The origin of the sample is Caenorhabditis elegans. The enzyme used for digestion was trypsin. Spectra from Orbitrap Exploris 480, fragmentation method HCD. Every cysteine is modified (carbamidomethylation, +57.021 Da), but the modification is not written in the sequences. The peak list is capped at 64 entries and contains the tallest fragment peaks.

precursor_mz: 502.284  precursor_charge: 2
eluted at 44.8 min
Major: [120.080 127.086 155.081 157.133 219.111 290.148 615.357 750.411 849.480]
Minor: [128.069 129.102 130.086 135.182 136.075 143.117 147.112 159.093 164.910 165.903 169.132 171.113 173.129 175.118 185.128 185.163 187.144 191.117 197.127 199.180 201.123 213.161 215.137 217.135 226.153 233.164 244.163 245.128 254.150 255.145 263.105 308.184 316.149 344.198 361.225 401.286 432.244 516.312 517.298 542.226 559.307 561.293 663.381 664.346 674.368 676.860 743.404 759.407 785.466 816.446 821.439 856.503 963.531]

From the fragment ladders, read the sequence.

Precursor record: m/z 502.284 | charge 2+ | neutral mass 1002.553 Da.

Reading the y ions from the C-terminus, with water plus a proton (19.018) as the start:
y1 175.118: +156.100 = R
y3 401.286: +226.168 = maybe L/I + L/I
y4 516.312: +115.026 = D
y5 663.381: +147.069 = F
y6 750.411: +87.030 = S
y7 849.480: +99.069 = V
The gap from the last y ion to the whole peptide (MH+) is 154.08, which corresponds to perhaps G + P (order unknown)

b-ion series, N-terminus onward, starting at 1.007 (a proton):
b2 155.081: +154.074 = perhaps G + P (order unknown)
b3 254.150: +99.069 = V

Partial sequence: [154.074 Da]VSFD[226.168 Da]R.

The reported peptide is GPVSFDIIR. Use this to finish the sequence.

154.074 = GP (calculated 154.074)
226.168 = II (calculated 226.168)
Peptide mass: 1002.550 Da (calculated).

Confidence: confident
Marked peaks:
120.080	imm. F
127.086	a2
155.081	b2
169.132	internal PV-CO
175.118	y1
197.127	internal PV
226.153	a3
254.150	b3
401.286	y3
516.312	y4
663.381	y5
750.411	y6
849.480	y7